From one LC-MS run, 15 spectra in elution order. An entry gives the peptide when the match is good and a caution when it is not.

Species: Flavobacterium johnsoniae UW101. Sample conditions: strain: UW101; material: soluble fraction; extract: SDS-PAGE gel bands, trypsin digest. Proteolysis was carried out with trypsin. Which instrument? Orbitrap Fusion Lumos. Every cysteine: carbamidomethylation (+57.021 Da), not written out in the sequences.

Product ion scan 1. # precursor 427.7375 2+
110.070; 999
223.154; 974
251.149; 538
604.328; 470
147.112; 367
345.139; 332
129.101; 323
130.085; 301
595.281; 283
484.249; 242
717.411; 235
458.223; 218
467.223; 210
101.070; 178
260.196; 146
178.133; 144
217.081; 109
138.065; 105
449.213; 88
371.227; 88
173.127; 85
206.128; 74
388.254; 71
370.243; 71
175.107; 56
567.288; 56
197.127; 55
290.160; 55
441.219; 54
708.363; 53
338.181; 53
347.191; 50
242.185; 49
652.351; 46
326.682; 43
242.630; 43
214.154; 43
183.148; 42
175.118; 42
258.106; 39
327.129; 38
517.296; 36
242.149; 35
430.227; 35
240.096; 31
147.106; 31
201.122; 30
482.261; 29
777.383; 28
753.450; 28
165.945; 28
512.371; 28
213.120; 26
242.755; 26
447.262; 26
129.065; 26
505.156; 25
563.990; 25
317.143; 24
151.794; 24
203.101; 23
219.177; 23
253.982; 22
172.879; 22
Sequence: HISEQIK (prob. 99%)
Protein's organism: Flavobacterium johnsoniae
Precursor neutral mass: 853.460 Da
Marked peaks: 147.112: y1; 260.196: y2; 388.254: y3; 517.296: y4; 604.328: y5; 717.411: y6; 251.149: b2; 338.181: b3; 467.223: b4; 595.281: b5; 708.363: b6; 129.101: y1-H2O; 130.085: y1-NH3; 242.185: y2-H2O; 370.243: y3-H2O; 371.227: y3-NH3; 449.213: b4-H2O; 223.154: a2; 567.288: a5; 173.127: IS-CO internal; 201.122: IS internal; 214.154: QI-CO internal; 217.081: SE internal; 240.096: EQ-H2O internal; 242.149: QI internal; 258.106: EQ internal; 327.129: SEQ-H2O internal; 345.139: SEQ internal; 458.223: ISEQ internal; 101.070: immonium Q; 110.070: immonium H

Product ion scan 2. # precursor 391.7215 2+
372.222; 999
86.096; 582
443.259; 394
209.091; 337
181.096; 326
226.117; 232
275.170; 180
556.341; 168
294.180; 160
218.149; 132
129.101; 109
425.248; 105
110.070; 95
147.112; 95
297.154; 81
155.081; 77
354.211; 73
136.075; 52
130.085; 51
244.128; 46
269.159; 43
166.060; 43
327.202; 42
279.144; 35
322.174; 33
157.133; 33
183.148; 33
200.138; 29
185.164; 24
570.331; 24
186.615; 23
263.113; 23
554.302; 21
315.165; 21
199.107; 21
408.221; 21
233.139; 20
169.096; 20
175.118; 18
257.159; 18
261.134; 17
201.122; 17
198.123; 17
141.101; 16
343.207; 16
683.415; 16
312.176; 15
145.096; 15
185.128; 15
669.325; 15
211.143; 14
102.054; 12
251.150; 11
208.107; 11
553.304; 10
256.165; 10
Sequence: EPIAPGAK (prob. 99%)
Protein's organism: Flavobacterium johnsoniae
Precursor neutral mass: 781.428 Da
Marked peaks: 147.112: y1; 218.149: y2; 275.170: y3; 372.222: y4; 186.615: y4++; 443.259: y5; 556.341: y6; 327.202: y7++; 129.101: y1-H2O; 130.085: y1-NH3; 200.138: y2-H2O; 201.122: y2-NH3; 257.159: y3-H2O; 354.211: y4-H2O; 209.091: b2-H2O; 322.174: b3-H2O; 102.054: a1; 199.107: a2; 141.101: AP-CO internal; 155.081: PG internal; 157.133: IA-CO internal; 169.096: AP internal; 183.148: PI-CO internal; 185.128: IA internal; 211.143: PI internal; 226.117: APG internal; 297.154: APGA internal; 86.096: immonium L/I

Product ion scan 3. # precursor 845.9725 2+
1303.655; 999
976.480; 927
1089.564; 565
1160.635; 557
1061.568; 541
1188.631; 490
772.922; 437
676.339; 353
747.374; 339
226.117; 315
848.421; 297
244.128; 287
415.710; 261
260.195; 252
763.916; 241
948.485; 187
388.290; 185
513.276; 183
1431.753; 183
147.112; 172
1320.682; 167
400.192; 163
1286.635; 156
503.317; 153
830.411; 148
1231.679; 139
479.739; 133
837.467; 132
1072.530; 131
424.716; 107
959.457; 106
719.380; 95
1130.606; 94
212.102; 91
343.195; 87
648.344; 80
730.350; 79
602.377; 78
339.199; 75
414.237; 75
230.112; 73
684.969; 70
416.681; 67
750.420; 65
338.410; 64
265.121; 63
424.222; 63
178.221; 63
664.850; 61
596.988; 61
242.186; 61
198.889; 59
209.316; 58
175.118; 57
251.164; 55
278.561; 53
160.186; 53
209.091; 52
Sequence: RNELYATQIVDKLK (prob. 99%)
Protein's organism: Flavobacterium johnsoniae
Precursor neutral mass: 1689.930 Da
Marked peaks: 147.112: y1; 260.195: y2; 388.290: y3; 503.317: y4; 400.192: b3; 513.276: b4; 676.339: b5; 747.374: b6; 848.421: b7; 424.716: b7++; 976.480: b8; 1089.564: b9; 1188.631: b10; 1303.655: b11; 1431.753: b12; 772.922: b13++; 242.186: y2-H2O; 730.350: b6-NH3; 830.411: b7-H2O; 415.710: b7-H2O++; 959.457: b8-NH3; 479.739: b8-H2O++; 1072.530: b9-NH3; 1286.635: b11-NH3; 763.916: b13-H2O++; 648.344: a5; 719.380: a6; 948.485: a8; 1061.568: a9; 1160.635: a10; 837.467: p-NH3++; 212.102: TQ-H2O internal; 230.112: TQ internal; 244.128: DK internal; 343.195: TQI internal

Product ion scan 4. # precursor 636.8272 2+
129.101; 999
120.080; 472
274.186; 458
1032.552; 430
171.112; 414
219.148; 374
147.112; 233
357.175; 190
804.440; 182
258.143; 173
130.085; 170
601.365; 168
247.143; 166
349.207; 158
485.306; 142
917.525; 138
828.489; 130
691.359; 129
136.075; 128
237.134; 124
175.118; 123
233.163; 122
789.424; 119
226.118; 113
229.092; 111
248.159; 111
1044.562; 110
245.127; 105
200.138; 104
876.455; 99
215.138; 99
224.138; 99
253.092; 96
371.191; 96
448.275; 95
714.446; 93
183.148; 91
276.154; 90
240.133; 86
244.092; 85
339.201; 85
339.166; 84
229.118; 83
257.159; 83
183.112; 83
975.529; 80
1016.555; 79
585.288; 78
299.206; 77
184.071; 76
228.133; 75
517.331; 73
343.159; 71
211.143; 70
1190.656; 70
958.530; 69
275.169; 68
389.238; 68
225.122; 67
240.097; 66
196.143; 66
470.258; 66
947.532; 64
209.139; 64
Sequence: NNSENIVIDVR (prob. 90%)
Protein's organism: Flavobacterium johnsoniae
Precursor neutral mass: 1271.640 Da
Marked peaks: 175.118: y1; 274.186: y2; 601.365: y5; 714.446: y6; 828.489: y7; 1044.562: y9; 229.092: b2; 257.159: y2-NH3; 470.258: y8-H2O++
Apparently also in the isolation window: VFLEQVDKTDTIKIEK, 3+, precursor 636.02. Ions: 147.112: y1; 247.143: b2; 276.154: y2; 389.238: y3; 517.331: y4; 947.532: y8; 1190.656: y10

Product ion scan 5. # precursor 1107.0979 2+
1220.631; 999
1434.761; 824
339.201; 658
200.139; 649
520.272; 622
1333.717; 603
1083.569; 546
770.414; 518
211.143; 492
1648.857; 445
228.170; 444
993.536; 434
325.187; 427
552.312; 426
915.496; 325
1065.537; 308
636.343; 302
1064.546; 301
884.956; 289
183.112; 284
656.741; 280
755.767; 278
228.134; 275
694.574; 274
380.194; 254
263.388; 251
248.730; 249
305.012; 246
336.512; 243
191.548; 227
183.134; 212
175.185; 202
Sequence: NLPLQNVTLHAELHIGQSTK (prob. 90%)
Protein's organism: Flavobacterium johnsoniae
Precursor neutral mass: 2212.181 Da
Marked peaks: 520.272: y5; 770.414: y7; 1083.569: y10; 1220.631: y11; 1333.717: y12; 1434.761: y13; 993.536: y18++; 228.134: b2; 325.187: b3; 200.139: a2; 211.143: LP internal; 339.201: PLQ internal; 380.194: ELH internal; 552.312: PLQNV internal

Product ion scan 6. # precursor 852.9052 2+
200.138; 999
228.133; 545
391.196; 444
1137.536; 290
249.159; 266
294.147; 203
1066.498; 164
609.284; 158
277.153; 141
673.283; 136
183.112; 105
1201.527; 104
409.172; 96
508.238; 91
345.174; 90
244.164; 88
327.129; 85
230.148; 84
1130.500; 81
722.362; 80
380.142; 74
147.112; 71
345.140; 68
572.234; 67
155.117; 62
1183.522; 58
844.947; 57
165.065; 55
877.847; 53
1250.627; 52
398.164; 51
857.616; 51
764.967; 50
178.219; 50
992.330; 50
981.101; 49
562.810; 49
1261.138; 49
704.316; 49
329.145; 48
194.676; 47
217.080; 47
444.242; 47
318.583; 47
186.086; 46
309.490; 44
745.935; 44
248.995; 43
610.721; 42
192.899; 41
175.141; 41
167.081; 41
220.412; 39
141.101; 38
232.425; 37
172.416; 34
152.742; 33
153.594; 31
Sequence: NIYIAGDTALTYDM(+15.99)K (prob. 99%)
Protein's organism: Flavobacterium johnsoniae
Precursor neutral mass: 1703.796 Da
Marked peaks: 147.112: y1; 294.147: y2; 409.172: y3; 572.234: y4; 673.283: y5; 1130.500: y10; 1201.527: y11; 228.133: b2; 391.196: b3; 230.148: y2-CH4SO; 345.174: y3-CH4SO; 508.238: y4-CH4SO; 609.284: y5-CH4SO; 1066.498: y10-CH4SO; 1137.536: y11-CH4SO; 1183.522: y11-H2O; 1250.627: y12-CH4SO; 200.138: a2; 217.080: DT internal; 249.159: IY-CO internal; 277.153: IY internal; 345.140: AGDT internal; 380.142: TYD internal

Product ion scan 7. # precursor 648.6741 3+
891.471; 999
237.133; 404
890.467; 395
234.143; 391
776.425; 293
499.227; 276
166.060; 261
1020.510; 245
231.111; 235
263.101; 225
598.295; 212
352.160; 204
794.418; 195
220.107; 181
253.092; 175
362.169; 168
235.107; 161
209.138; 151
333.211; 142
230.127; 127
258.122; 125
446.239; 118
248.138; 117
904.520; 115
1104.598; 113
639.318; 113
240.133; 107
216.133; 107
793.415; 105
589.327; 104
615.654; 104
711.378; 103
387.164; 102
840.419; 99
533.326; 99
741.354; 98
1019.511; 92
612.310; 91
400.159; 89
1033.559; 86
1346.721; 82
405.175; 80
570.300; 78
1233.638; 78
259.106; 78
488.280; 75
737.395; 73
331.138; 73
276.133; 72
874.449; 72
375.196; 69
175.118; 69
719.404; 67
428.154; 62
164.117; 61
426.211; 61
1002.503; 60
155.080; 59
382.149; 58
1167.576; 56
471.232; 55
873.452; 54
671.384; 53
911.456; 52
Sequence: VHDFVIEAEKGWSLVSK (prob. 99%)
Protein's organism: Flavobacterium johnsoniae
Precursor neutral mass: 1943.000 Da
Marked peaks: 234.143: y2; 333.211: y3; 533.326: y5; 719.404: y6; 776.425: y7; 904.520: y8; 1033.559: y9; 1104.598: y10; 1233.638: y11; 1346.721: y12; 615.654: y16+++; 237.133: b2; 352.160: b3; 499.227: b4; 598.295: b5; 711.378: b6; 840.419: b7; 911.456: b8; 216.133: y2-H2O; 741.354: b13-NH3++; 209.138: a2; 471.232: a4; 570.300: a5; 331.138: GWS internal; 362.169: DFV internal; 400.159: HDF internal

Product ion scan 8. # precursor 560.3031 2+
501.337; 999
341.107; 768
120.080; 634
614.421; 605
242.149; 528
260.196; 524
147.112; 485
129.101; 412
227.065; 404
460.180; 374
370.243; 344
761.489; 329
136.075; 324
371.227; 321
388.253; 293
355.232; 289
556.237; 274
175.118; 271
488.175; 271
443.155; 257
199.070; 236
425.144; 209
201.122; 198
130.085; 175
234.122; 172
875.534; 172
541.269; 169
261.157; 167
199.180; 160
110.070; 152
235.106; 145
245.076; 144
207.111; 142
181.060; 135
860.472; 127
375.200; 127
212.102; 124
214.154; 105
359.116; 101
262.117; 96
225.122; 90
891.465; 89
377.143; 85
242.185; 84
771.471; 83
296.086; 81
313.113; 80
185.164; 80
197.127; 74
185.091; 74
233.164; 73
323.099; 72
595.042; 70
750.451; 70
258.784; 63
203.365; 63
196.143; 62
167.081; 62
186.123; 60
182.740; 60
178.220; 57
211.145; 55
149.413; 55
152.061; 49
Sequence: EDNFLLQIK (prob. 99%)
Protein's organism: Flavobacterium johnsoniae
Precursor neutral mass: 1118.592 Da
Marked peaks: 147.112: y1; 260.196: y2; 388.253: y3; 501.337: y4; 614.421: y5; 761.489: y6; 875.534: y7; 245.076: b2; 359.116: b3; 129.101: y1-H2O; 130.085: y1-NH3; 242.185: y2-H2O; 370.243: y3-H2O; 371.227: y3-NH3; 227.065: b2-H2O; 341.107: b3-H2O; 488.175: b4-H2O; 214.154: LQ-CO internal; 233.164: FL-CO internal; 234.122: NF-CO internal; 242.149: LQ internal; 261.157: FL internal; 262.117: NF internal; 355.232: LLQ internal; 375.200: NFL internal; 377.143: DNF internal; 120.080: immonium F

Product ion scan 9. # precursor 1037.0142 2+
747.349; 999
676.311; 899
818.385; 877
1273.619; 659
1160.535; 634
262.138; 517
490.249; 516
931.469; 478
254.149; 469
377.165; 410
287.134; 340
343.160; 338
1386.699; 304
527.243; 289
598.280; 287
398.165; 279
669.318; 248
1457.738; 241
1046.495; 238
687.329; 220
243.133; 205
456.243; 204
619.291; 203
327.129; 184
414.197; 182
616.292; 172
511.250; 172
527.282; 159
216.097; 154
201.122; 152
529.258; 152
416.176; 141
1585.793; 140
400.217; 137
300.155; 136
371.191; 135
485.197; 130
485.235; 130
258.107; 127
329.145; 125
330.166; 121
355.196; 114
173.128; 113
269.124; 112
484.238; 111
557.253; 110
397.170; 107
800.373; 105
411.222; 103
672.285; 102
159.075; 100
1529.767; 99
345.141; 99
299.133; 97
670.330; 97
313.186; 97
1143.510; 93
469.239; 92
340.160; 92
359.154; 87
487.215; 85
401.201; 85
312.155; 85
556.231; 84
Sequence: ASIESGAAIINDIAAGELDDK (prob. 99%)
Protein's organism: Flavobacterium johnsoniae
Precursor neutral mass: 2072.014 Da
Marked peaks: 262.138: y2; 377.165: y3; 490.249: y4; 619.291: y5; 676.311: y6; 747.349: y7; 818.385: y8; 931.469: y9; 1046.495: y10; 1160.535: y11; 1273.619: y12; 1386.699: y13; 1457.738: y14; 1585.793: y16; 159.075: b2; 401.201: b4; 616.292: b7; 687.329: b8; 359.154: y3-H2O; 800.373: y8-H2O; 1143.510: y11-NH3; 254.149: b3-H2O; 527.243: b6-H2O; 598.280: b7-H2O; 669.318: b8-H2O; 173.128: SI-CO internal; 201.122: SI internal; 216.097: SGA internal; 243.133: IE internal; 258.107: AGE internal; 287.134: SGAA internal; 300.155: DIA internal; 312.155: SIE-H2O internal; 313.186: GAAI internal; 329.145: AAGE internal; 330.166: SIE internal; 343.160: IND internal; 345.141: ESGA internal; 371.191: DIAA internal; 414.197: NDIA internal; 456.243: IIND internal

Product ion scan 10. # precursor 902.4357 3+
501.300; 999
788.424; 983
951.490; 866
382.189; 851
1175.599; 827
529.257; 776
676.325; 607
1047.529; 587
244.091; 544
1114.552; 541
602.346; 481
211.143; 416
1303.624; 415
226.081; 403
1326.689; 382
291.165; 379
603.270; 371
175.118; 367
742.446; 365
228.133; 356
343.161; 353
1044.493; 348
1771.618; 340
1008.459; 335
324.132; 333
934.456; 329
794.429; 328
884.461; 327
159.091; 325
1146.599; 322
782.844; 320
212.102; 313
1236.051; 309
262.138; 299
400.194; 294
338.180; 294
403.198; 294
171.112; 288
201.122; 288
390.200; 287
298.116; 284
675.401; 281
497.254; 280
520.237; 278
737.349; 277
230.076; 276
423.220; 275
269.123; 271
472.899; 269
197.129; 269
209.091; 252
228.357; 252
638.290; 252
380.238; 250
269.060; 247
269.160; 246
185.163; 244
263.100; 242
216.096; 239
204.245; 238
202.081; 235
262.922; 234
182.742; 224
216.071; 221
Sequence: MLHFFINTGINDTSYYWNELVK (prob. 90%)
Protein's organism: Flavobacterium johnsoniae
Precursor neutral mass: 2704.285 Da
Marked peaks: 602.346: y5; 788.424: y6; 951.490: y7; 1114.552: y8; 382.189: b3; 529.257: b4; 676.325: b5; 934.456: y7-NH3; 1044.493: b9-NH3; 343.161: IND internal; 159.091: immonium W

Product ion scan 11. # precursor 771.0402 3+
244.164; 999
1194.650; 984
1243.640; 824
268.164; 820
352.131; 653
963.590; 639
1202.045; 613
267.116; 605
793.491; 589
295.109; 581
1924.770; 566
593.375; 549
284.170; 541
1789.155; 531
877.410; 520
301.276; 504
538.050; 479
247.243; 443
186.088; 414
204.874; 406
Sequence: M(+15.99)FGVGEADFFACGLSLVIHPK (prob. 90%)
Protein's organism: Flavobacterium johnsoniae
Precursor neutral mass: 2310.099 Da
Marked peaks: 244.164: y2; 593.375: y5; 793.491: y7; 963.590: y9; 1194.650: y11; 295.109: b2; 352.131: b3; 267.116: a2

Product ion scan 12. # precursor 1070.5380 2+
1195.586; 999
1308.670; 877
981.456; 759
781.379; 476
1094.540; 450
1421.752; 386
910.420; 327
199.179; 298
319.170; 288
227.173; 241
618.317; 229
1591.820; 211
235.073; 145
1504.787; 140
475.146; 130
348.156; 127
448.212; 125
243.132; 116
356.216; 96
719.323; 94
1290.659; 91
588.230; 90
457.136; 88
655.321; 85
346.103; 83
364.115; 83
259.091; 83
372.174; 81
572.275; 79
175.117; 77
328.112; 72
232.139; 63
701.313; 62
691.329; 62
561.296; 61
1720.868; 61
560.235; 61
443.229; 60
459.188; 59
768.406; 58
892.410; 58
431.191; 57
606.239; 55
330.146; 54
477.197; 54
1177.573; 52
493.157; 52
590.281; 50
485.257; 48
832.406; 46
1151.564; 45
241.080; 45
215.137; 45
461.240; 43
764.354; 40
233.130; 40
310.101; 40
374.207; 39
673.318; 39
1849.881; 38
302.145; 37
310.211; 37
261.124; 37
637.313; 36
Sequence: LLEESM(+15.99)ILTLAEYGLESGR (prob. 99%)
Protein's organism: Flavobacterium johnsoniae
Precursor neutral mass: 2139.061 Da
Marked peaks: 175.117: y1; 232.139: y2; 319.170: y3; 448.212: y4; 561.296: y5; 618.317: y6; 781.379: y7; 910.420: y8; 981.456: y9; 1094.540: y10; 1195.586: y11; 1308.670: y12; 1421.752: y13; 227.173: b2; 356.216: b3; 485.257: b4; 719.323: b6; 832.406: b7; 302.145: y3-NH3; 764.354: y7-NH3; 892.410: y8-H2O; 1177.573: y11-H2O; 1290.659: y12-H2O; 1504.787: y14-CH4SO; 1591.820: y15-CH4SO; 1720.868: y16-CH4SO; 655.321: b6-CH4SO; 701.313: b6-H2O; 768.406: b7-CH4SO; 199.179: a2; 691.329: a6; 215.137: LT internal; 233.130: M(+15.99)I-CO internal; 235.073: SM(+15.99) internal; 241.080: EE-H2O internal; 243.132: LE internal; 259.091: EE internal; 261.124: M(+15.99)I internal; 330.146: SM(+15.99)I-H2O internal; 346.103: ESM(+15.99)-H2O internal; 348.156: SM(+15.99)I internal; 364.115: ESM(+15.99) internal; 372.174: LEE internal; 374.207: M(+15.99)IL internal; 461.240: SM(+15.99)IL internal; 477.197: ESM(+15.99)I internal; 493.157: EESM(+15.99) internal

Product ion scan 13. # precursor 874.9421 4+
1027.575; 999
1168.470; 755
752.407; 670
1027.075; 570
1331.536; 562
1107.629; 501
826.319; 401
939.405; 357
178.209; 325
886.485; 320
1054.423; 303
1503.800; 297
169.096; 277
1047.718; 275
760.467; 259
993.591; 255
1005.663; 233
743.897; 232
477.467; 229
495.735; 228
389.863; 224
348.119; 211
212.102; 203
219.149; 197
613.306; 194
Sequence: DTEVDHEIDNYLPAINNVLEDLSKEELIKK (prob. 60%)
Precursor neutral mass: 3495.739 Da
Marked peaks: 886.485: y15++; 1027.075: y18++; 826.319: b7; 939.405: b8; 1054.423: b9; 1168.470: b10; 1331.536: b11; 1027.575: y18++ iso1

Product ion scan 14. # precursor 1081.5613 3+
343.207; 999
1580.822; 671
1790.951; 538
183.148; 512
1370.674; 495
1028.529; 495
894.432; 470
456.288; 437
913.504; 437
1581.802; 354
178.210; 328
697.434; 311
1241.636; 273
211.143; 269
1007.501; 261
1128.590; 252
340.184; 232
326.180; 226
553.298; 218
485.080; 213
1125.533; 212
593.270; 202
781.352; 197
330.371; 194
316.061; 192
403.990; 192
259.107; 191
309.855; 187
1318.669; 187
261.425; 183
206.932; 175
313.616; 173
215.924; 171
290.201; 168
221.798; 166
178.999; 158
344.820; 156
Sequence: (+42.01)-AYDKFNILTSSAVPLPIENVDTDQIIPAR (prob. 90%)
Protein's organism: Flavobacterium johnsoniae
Precursor neutral mass: 3241.662 Da
Marked peaks: 343.207: y3; 456.288: y4; 697.434: y6; 913.504: y8; 1028.529: y9; 1241.636: y11; 1370.674: y12; 1580.822: y14; 1790.951: y16; 781.352: b6; 894.432: b7; 1007.501: b8; 326.180: y3-NH3; 259.107: b2-H2O; 183.148: PL-CO internal; 211.143: PL internal; 340.184: PIE internal

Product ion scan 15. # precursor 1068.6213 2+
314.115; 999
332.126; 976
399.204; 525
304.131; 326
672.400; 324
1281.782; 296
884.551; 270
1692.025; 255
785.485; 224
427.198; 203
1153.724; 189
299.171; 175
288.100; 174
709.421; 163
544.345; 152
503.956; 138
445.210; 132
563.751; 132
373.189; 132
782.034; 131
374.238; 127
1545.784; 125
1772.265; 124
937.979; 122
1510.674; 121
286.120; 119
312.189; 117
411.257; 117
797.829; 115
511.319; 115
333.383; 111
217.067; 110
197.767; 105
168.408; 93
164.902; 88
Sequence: (+42.01)-MGTIPTLVGAGLVVIGAGLGLGK (prob. 90%)
Protein's organism: Flavobacterium johnsoniae
Precursor neutral mass: 2135.228 Da
Marked peaks: 374.238: y4; 544.345: y6; 672.400: y8; 785.485: y9; 884.551: y10; 1153.724: y13; 1281.782: y15; 1692.025: y19; 332.126: b3; 445.210: b4; 314.115: b3-H2O; 427.198: b4-H2O; 304.131: a3; 299.171: GAGL internal; 312.189: TIP internal; 411.257: PTLV internal